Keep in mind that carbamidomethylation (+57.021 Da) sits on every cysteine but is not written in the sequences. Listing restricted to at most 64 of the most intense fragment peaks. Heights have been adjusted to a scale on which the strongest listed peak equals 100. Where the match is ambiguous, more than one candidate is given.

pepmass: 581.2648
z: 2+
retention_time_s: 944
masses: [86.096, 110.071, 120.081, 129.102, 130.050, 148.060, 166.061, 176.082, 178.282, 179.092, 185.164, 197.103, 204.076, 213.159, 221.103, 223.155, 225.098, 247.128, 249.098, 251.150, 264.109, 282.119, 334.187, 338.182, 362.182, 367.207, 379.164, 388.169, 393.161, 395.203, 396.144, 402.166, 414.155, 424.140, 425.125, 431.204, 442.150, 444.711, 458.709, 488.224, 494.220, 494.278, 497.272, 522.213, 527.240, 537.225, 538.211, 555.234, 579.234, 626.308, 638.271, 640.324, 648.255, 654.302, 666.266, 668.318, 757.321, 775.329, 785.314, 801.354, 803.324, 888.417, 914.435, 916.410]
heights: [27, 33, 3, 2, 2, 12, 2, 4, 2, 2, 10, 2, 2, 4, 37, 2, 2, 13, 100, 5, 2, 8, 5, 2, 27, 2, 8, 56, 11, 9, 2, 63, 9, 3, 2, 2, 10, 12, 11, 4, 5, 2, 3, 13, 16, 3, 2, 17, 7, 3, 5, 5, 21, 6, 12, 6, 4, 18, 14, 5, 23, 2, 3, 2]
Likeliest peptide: KAYSFCGTVE
Reliability: 25%
Could also be: none in contention
Precursor neutral mass: 1160.515 Da
Peak assignments: 148.060 (y1), 247.128 (y2), 757.321 (b6), 379.164 (b6²⁺), 130.050 (y1-H2O), 120.081 (immonium F)

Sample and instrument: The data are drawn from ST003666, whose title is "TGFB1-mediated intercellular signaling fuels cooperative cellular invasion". Organism(s): Homo sapiens. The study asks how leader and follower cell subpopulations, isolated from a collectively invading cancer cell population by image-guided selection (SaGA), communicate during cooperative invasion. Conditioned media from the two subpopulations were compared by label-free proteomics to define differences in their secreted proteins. Sample details: material: conditioned medium; strain: follower subpopulation. Cleaved with trypsin. MS2 spectra: HCD, acquired on Thermo Orbitrap Fusion Lumos Tribrid.